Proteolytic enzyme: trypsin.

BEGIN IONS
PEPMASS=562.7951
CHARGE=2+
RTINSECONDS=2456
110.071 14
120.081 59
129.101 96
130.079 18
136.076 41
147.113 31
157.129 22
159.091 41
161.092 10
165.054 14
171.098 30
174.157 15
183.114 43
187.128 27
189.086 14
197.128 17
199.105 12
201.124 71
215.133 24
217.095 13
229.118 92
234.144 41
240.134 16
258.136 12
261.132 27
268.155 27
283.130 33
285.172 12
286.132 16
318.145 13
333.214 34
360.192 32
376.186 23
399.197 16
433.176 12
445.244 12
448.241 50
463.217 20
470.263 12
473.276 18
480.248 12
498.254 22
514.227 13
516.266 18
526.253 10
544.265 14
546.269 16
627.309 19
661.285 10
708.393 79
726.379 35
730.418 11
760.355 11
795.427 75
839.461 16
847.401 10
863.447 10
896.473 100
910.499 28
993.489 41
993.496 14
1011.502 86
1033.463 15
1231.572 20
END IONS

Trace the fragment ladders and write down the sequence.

A precursor at m/z 562.7951 with charge 2+ means a neutral mass of 1123.576 Da.

y series, C-terminal residue first, counted from water plus a proton (19.018):
y1 147.113: +128.095 = K
y2 234.144: +87.031 = S
y3 333.214: +99.070 = V
y4 448.241: +115.027 = D
y6 708.393: +260.152 = a gap (could be F + L/I, in either order)
y7 795.427: +87.034 = S
y8 896.473: +101.046 = T
y9 1011.502: +115.029 = D
Last y -> MH+ (whole peptide): 113.08 = L/I

Partial sequence: LDTS[260.152]DVSK. Any L could be I.

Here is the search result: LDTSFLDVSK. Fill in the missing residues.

260.152 = FL (calculated 260.152)
Peptide mass: 1123.576 Da (calculated).

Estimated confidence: 99%
Assigned peaks: 896.473: y8, 129.101: y1-H2O, 229.118: b2, 1011.502: y9, 708.393: y6, 795.427: y7, 201.124: a2, 120.081: F immonium, 448.241: y4, 234.144: y2, 993.489: y9-H2O, 333.214: y3, 147.113: y1, 376.186: int FLD, 463.217: int SFLD, 189.086: int TS, 161.092: int TS-CO